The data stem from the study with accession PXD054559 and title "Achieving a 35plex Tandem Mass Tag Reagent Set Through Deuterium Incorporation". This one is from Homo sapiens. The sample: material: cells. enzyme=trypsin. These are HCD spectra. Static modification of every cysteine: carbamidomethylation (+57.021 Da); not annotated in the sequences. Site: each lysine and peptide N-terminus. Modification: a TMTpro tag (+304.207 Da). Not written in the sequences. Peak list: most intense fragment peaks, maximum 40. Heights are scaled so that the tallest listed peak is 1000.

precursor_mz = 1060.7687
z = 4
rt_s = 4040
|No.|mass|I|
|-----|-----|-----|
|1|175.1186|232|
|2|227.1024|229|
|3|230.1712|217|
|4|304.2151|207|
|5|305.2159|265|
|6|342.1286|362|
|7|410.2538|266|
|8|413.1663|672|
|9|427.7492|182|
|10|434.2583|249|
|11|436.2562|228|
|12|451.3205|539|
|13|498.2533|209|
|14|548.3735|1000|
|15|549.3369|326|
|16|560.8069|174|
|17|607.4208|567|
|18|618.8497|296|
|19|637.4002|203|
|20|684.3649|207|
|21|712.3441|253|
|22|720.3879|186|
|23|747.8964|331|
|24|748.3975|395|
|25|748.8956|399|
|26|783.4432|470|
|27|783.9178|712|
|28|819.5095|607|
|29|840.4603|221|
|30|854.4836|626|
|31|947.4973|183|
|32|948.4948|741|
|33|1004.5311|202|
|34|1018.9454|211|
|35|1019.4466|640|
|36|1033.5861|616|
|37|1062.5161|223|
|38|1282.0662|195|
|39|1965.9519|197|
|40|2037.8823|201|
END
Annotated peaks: y1 (175.1186), y2^2 (304.2151), intact tag (305.2159), PED internal (342.1286), y4^2 (410.2538), PEDA internal (413.1663), b5^2 (427.7492), b1 (436.2562), b2 (549.3369), y2 (607.4208), b11^2 (747.8964), b11^2 M+1 (748.3975), b11^2 M+2 (748.8956), b4 (783.4432), y4 (819.5095), b5 (854.4836), y15^2 (1018.9454)
First choice: MLPHAPGVQMQAIPEDAIPEESGDEDEDDPDKR, probable, 90%
Calculated mass: 4239.0233 Da
Cleavages seen: 9 of 32
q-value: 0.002
Protein's organism: Homo sapiens
Precursor neutral mass: 4239.046 Da
Order taken from the database: P3-H4, P6-Q11, A12-I18, P19-D29, P30-D31